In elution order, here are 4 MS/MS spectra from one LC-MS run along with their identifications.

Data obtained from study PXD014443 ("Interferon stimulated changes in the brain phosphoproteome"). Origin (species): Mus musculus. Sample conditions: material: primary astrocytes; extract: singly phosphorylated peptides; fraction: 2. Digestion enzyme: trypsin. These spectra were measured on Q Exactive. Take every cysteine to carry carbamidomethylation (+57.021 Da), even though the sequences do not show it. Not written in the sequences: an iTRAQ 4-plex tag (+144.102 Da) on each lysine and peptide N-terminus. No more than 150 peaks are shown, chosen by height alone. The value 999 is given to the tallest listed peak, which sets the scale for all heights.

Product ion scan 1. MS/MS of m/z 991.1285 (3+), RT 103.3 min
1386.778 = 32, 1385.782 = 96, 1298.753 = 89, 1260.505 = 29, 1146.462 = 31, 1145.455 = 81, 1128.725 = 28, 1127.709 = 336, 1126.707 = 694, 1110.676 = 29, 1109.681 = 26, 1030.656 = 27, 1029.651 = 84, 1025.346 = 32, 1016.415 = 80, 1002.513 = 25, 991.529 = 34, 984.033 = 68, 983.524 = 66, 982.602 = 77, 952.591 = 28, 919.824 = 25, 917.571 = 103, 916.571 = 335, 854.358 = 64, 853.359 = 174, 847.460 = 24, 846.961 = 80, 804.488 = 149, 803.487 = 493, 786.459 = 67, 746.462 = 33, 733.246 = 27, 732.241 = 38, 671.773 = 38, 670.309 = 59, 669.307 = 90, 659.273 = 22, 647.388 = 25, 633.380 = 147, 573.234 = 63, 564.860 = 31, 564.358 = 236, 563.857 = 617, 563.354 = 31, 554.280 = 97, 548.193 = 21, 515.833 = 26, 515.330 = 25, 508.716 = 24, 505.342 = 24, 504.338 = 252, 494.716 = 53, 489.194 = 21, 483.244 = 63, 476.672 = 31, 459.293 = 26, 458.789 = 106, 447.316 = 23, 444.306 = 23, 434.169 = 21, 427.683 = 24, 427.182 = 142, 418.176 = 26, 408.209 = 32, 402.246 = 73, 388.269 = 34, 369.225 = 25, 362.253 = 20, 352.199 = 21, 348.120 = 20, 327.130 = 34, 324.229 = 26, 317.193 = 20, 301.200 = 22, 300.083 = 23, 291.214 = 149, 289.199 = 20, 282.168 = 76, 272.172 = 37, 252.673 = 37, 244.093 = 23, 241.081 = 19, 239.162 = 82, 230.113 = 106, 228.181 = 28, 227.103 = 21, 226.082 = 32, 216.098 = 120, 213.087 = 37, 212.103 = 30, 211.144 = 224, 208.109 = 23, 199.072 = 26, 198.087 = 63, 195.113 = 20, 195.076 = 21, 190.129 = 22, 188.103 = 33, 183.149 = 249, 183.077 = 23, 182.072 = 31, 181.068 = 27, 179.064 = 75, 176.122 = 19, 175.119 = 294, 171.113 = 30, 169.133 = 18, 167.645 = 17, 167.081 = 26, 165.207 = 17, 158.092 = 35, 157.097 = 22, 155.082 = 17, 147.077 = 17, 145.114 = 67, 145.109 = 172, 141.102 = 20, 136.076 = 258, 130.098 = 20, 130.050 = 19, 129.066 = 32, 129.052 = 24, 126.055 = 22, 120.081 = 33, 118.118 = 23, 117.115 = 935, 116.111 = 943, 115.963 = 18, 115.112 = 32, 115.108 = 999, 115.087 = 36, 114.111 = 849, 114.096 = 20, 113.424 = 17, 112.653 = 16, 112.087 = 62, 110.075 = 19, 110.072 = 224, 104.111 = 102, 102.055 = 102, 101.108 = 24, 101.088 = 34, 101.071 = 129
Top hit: HGSGADS[+79.9663]DYENTQSGDPLLGLEGKR
Posterior probability: 99%
Other contenders: nothing close
PTMs: phosphorylation on S7; Formula: C115[13C]6H192N35[15N]2O48P; Taxon: Mus musculus
Explained peaks: Imm-Q at 101.071; Imm-E at 102.055; Imm-H at 110.072; Imm-R-NH3 at 112.087; reporter at 114.111; reporter at 115.108; reporter at 115.112; reporter at 116.111; reporter at 117.115; reporter iso1 at 118.118; internal-GA at 129.066; Imm-Y at 136.076; cleaved tag at 145.109; y1-NH3 at 158.092; internal-LG at 171.113; y1 at 175.119; y1 iso1 at 176.122; internal-PL-CO at 183.149; internal-NT-CO at 188.103; internal-NT-H2O at 198.087; internal-PL at 211.144; internal-TQ-H2O at 212.103; internal-DP at 213.087; internal-NT at 216.098; internal-EN-H2O at 226.082; internal-TQ at 230.113; internal-EN at 244.093; y3++ at 252.673; b1 at 282.168; y4++ at 317.193; internal-PLL at 324.229; y6++ at 402.246; b3-H2O at 408.209; b8-H3PO4++ at 427.182; b8-H3PO4++ iso1 at 427.683; y2 at 447.316; y7++ at 458.789; y7++ iso1 at 459.293; b4 at 483.244; y3 at 504.338; y3 iso1 at 505.342; b9-H3PO4++ at 508.716; y8++ at 515.330; y8++ iso1 at 515.833; b5 at 554.280; y9++ at 563.857; y9++ iso1 at 564.358; y9++ iso2 at 564.860; b10-H3PO4++ at 573.234; y4 at 633.380; b6 at 669.307; b6 iso1 at 670.309; y5 at 746.462; y6-NH3 at 786.459; y6 at 803.487; y6 iso1 at 804.488; b8-H3PO4 at 853.359; b8-H3PO4 iso1 at 854.358; y7 at 916.571; y7 iso1 at 917.571; y17-NH3++ at 1002.513; b9-H3PO4 at 1016.415; y8 at 1029.651; y8 iso1 at 1030.656; y9-NH3 at 1109.681; y9-NH3 iso1 at 1110.676; y9 at 1126.707; y9 iso1 at 1127.709; b10-H3PO4 at 1145.455; b10-H3PO4 iso1 at 1146.462; y11 at 1298.753; y12 at 1385.782; y12 iso1 at 1386.778

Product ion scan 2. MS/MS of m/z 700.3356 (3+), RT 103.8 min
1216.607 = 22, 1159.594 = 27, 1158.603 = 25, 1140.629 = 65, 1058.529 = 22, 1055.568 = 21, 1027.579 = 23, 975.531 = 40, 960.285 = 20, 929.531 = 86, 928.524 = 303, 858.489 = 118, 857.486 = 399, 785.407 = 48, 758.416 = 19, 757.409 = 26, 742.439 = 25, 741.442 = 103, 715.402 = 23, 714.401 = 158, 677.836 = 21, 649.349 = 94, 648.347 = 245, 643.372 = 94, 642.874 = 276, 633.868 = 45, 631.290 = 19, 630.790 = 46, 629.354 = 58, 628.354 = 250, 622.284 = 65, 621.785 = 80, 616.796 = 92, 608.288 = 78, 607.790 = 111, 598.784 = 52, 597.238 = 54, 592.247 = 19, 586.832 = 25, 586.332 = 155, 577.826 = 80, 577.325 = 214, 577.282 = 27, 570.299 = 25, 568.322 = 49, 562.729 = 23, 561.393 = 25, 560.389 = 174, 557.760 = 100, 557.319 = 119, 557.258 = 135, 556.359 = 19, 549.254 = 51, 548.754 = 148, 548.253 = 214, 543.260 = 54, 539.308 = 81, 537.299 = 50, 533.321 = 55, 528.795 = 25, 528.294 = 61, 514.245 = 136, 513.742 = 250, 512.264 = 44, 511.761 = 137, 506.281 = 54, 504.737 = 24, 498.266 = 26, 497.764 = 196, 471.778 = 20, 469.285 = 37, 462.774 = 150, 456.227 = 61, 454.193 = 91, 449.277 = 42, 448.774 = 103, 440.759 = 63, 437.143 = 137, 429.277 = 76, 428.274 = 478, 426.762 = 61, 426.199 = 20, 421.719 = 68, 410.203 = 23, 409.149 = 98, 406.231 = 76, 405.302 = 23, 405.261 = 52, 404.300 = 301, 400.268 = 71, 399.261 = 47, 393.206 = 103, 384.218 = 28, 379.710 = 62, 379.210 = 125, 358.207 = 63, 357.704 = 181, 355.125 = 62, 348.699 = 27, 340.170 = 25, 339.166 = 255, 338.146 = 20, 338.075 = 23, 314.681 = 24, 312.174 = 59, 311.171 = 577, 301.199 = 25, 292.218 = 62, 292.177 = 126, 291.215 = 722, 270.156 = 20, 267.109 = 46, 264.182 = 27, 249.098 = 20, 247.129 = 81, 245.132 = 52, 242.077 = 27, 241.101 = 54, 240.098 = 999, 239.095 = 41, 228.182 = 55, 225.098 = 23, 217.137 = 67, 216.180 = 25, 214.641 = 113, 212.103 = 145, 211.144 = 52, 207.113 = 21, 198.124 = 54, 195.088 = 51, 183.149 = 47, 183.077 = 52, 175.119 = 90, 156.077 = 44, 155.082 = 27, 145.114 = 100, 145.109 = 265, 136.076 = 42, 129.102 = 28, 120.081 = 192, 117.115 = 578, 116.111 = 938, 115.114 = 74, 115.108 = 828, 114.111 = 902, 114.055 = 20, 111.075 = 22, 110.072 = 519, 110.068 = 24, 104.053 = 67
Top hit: FLQDHGS[+79.9663]DSFLAEHK
Posterior probability: 99%
Other contenders: nothing close
PTMs: phosphorylation on S7; Formula: C85[13C]6H136N23[15N]2O30P; Taxon: Mus musculus
Explained peaks: Imm-H at 110.072; Imm-H iso1 at 111.075; reporter at 114.111; reporter at 115.108; reporter at 115.114; reporter at 116.111; reporter at 117.115; Imm-F at 120.081; cleaved tag at 145.109; y2++ at 214.641; a1 at 264.182; y3-H2O++ at 270.156; y1 at 291.215; b1 at 292.177; y1 iso1 at 292.218; y4++ at 314.681; internal-AEH at 338.146; b5++ at 393.206; b2 at 405.261; b6++ at 421.719; y2 at 428.274; y2 iso1 at 429.277; b7-H3PO4++ at 456.227; b8-H3PO4++ at 513.742; b8-H3PO4++ iso1 at 514.245; b3 at 533.321; y3-H2O at 539.308; b9-H3PO4++ at 557.258; y3 at 557.319; b9-H3PO4++ iso1 at 557.760; b8++ at 562.729; b9-H2O++ at 597.238; y4 at 628.354; y4 iso1 at 629.354; b10-H3PO4++ at 630.790; b10-H3PO4++ iso1 at 631.290; b4 at 648.347; b4 iso1 at 649.349; y5 at 741.442; y5 iso1 at 742.439; a5 at 757.409; a5 iso1 at 758.416; b5 at 785.407; y7 at 975.531; y9-H3PO4 at 1159.594; y10-H3PO4 at 1216.607

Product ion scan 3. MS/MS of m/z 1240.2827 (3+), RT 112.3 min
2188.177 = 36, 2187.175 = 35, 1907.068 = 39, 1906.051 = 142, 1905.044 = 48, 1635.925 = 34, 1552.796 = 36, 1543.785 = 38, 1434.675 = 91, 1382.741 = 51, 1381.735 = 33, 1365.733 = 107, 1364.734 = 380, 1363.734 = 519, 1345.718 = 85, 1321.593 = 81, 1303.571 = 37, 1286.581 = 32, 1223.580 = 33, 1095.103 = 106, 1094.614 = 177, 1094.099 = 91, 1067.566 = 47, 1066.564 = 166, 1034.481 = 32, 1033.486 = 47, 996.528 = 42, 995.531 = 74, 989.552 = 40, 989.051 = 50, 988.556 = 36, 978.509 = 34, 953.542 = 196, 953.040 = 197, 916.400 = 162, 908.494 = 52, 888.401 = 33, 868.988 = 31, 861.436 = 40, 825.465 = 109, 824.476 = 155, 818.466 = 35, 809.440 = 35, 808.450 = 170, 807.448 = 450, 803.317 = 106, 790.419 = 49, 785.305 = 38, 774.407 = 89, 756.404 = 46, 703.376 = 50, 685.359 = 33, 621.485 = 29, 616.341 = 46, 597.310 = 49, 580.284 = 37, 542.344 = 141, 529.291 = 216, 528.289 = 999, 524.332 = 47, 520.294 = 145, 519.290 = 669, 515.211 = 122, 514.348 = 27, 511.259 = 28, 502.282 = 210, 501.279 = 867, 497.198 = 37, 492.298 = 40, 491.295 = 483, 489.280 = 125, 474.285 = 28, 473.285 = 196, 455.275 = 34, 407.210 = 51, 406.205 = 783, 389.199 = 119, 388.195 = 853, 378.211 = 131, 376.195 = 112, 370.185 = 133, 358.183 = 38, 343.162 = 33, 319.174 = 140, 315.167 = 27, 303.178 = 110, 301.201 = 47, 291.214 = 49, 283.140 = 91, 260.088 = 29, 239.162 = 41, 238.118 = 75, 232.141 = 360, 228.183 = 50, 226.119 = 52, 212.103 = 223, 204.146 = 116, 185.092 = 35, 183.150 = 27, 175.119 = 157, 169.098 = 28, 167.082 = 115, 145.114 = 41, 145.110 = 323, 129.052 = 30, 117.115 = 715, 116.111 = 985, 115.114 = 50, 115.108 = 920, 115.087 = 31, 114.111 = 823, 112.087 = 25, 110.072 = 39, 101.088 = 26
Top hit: SSSLPSASGDSSNLPNAPATKPSIASTPLS[+79.9663]PQAGR
Posterior probability: 90%
Other contenders: nothing close
PTMs: phosphorylation on S30; Formula: C148[13C]6H257N44[15N]2O58P
Explained peaks: Imm-R-NH3 at 112.087; reporter at 114.111; reporter at 115.108; reporter at 115.114; reporter at 116.111; reporter at 117.115; cleaved tag at 145.110; internal-PS-H2O at 167.082; internal-AP at 169.098; y1 at 175.119; internal-PS at 185.092; a1 at 204.146; internal-PN at 212.103; internal-PQ at 226.119; b1 at 232.141; internal-SGD at 260.088; internal-PNA at 283.140; y3 at 303.178; internal-SNL at 315.167; b2 at 319.174; internal-PSAS at 343.162; a3 at 378.211; b3-H2O at 388.195; b3-H2O iso1 at 389.199; b3 at 406.205; b3 iso1 at 407.210; a4 at 491.295; a4 iso1 at 492.298; b4-H2O at 501.279; b4-H2O iso1 at 502.282; y5-NH3 at 511.259; internal-PSASGD at 515.211; b4 at 519.290; b4 iso1 at 520.294; y5 at 528.289; y5 iso1 at 529.291; internal-PATK at 542.344; y6-H3PO4 at 597.310; b5 at 616.341; b6-H2O at 685.359; b6 at 703.376; b7-H2O at 756.404; b7 at 774.407; y8-H3PO4 at 807.448; y8-H3PO4 iso1 at 808.450; y15-H3PO4++ at 818.466; b8 at 861.436; y16-H3PO4++ at 868.988; y8-NH3 at 888.401; y9-H3PO4 at 908.494; y18-H3PO4++ at 953.040; y18-H3PO4++ iso1 at 953.542; y19-H3PO4++ at 988.556; y19-H3PO4++ iso1 at 989.051; y19-H3PO4++ iso2 at 989.552; y10-H3PO4 at 995.531; y10-H3PO4 iso1 at 996.528; b10 at 1033.486; b10 iso1 at 1034.481; y11-H3PO4 at 1066.564; y11-H3PO4 iso1 at 1067.566; y21-H3PO4++ at 1094.099; b13-H2O at 1303.571; b13 at 1321.593; y14-H3PO4 at 1363.734; y14-H3PO4 iso1 at 1364.734; y14-H3PO4 iso2 at 1365.733; b14 at 1434.675; y15-H3PO4 at 1635.925; y18-H3PO4 at 1905.044; y21-H3PO4 at 2187.175; y21-H3PO4 iso1 at 2188.177

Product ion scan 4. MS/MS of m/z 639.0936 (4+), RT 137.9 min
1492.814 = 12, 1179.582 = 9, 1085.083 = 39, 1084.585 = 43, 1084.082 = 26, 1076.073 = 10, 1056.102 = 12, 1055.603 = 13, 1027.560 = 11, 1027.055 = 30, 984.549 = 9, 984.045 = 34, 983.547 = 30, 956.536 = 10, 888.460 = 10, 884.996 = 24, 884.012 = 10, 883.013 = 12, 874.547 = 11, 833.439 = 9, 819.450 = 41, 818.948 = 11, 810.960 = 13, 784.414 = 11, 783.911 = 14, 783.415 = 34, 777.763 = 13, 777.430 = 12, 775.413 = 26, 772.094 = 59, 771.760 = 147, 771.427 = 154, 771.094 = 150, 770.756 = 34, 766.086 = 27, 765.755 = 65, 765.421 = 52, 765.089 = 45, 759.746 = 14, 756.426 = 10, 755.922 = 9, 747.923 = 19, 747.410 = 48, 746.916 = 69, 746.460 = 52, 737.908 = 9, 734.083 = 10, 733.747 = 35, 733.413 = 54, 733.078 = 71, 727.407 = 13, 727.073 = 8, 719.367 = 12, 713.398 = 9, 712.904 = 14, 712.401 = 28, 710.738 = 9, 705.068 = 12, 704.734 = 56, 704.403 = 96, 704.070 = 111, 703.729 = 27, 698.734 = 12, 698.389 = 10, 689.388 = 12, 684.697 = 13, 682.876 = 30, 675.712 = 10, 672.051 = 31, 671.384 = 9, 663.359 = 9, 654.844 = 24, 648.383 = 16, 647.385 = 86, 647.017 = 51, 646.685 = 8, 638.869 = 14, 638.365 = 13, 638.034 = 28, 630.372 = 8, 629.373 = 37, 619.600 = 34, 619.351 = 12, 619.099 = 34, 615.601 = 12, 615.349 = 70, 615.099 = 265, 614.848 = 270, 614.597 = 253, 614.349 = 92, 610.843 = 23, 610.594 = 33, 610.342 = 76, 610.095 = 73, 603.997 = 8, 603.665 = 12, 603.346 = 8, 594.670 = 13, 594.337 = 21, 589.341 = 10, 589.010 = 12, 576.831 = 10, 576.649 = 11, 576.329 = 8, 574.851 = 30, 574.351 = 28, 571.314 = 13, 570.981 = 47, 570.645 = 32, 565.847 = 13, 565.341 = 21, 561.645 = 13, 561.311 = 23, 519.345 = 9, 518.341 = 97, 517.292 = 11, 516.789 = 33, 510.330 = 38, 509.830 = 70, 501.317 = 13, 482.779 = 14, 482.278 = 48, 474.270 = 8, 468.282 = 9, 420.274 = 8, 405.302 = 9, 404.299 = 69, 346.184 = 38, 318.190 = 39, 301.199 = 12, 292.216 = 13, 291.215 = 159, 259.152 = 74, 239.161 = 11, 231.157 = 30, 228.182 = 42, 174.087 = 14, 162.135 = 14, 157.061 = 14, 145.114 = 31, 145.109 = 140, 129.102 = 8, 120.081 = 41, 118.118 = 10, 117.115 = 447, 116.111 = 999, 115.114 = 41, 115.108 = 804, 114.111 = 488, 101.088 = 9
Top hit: NSPTFKS[+79.9663]FEEKVENLK
Posterior probability: 98%
Other contenders: nothing close
PTMs: phosphorylation on S7; Formula: C101[13C]12H182N25[15N]4O35P; Taxon: Mus musculus
Explained peaks: reporter at 114.111; reporter at 115.108; reporter at 115.114; reporter at 116.111; reporter at 117.115; reporter iso1 at 118.118; Imm-F at 120.081; cleaved tag at 145.109; a1 at 231.157; b1 at 259.152; y1 at 291.215; y1 iso1 at 292.216; a2 at 318.190; b2 at 346.184; y2 at 404.299; y2 iso1 at 405.302; b6++ at 482.278; b6++ iso1 at 482.779; y3-NH3 at 501.317; y6++ at 509.830; y6++ iso1 at 510.330; b7-H3PO4++ at 516.789; b7-H3PO4++ iso1 at 517.292; y3 at 518.341; y3 iso1 at 519.345; y7-H2O++ at 565.341; y7-H2O++ iso1 at 565.847; y7++ at 574.351; y7++ iso1 at 574.851; prec-H3PO4++++ at 614.597; prec-H3PO4++++ iso1 at 614.848; prec-H3PO4++++ iso2 at 615.099; prec-H3PO4++++ iso3 at 615.349; y4-H2O at 629.373; y4-H2O iso1 at 630.372; y4 at 647.385; y4 iso1 at 648.383; b9-H3PO4++ at 654.844; y9++ at 712.401; y9++ iso1 at 712.904; b10-H3PO4++ at 719.367; y5 at 746.460; y10-H3PO4++ at 746.916; y11-H3PO4++ at 883.013; y14-H3PO4++ at 1055.603; y14-H3PO4++ iso1 at 1056.102; y10-H3PO4 at 1492.814